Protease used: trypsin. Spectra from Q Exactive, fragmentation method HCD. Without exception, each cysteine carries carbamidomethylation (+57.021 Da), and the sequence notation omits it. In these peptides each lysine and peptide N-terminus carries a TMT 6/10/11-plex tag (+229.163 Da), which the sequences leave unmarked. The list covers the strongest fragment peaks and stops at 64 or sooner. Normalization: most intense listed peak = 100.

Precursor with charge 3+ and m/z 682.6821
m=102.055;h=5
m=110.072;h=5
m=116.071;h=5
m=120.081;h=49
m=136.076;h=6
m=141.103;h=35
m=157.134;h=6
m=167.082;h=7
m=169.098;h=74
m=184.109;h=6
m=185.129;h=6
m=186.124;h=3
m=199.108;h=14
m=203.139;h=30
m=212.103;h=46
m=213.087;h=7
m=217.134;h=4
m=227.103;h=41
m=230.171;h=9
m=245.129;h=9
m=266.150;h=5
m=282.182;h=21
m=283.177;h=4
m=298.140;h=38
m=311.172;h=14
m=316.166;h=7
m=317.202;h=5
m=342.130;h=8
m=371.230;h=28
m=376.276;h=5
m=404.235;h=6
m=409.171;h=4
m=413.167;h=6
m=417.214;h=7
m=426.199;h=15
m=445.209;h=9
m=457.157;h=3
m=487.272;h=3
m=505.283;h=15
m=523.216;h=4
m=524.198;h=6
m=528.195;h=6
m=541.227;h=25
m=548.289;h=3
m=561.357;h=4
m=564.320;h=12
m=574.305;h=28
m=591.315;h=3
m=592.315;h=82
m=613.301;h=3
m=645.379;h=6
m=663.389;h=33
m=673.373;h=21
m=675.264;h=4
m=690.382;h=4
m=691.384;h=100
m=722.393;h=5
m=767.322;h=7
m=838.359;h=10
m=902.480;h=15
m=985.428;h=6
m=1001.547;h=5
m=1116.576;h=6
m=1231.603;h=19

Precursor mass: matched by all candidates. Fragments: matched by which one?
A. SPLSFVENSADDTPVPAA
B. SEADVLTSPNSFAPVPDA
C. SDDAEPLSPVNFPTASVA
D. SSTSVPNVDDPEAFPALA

Answer: D

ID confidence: near certain, 99%
Fragment assignments: y2 = 203.139 | y4 = 371.230 | b1 = 317.202 | b2 = 404.235 | b3 = 505.283 | b4 = 592.315 | b5 = 691.384 | b7 = 902.480 | b8 = 1001.547 | b9 = 1116.576 | b10 = 1231.603 | y2-H2O = 185.129 | b3-H2O = 487.272 | b4-H2O = 574.305 | b5-H2O = 673.373 | a4 = 564.320 | a5 = 663.389 | internal PA-CO = 141.103 | internal PA = 169.098 | internal PN-CO = 184.109 | internal PE-CO = 199.108 | internal PN = 212.103 | internal DP = 213.087 | internal FP-CO = 217.134 | internal PE = 227.103 | internal FP = 245.129 | internal PAL = 282.182 | internal PEA = 298.140 | internal VPN = 311.172 | internal AFP = 316.166 | internal DPE = 342.130 | internal DPEA = 413.167 | internal PNVD = 426.199 | internal PEAF = 445.209 | internal DDPE = 457.157 | internal PNVDD = 541.227 | internal PEAFPA = 613.301 | imm E = 102.055 | imm F = 120.081 | cleaved tag = 230.171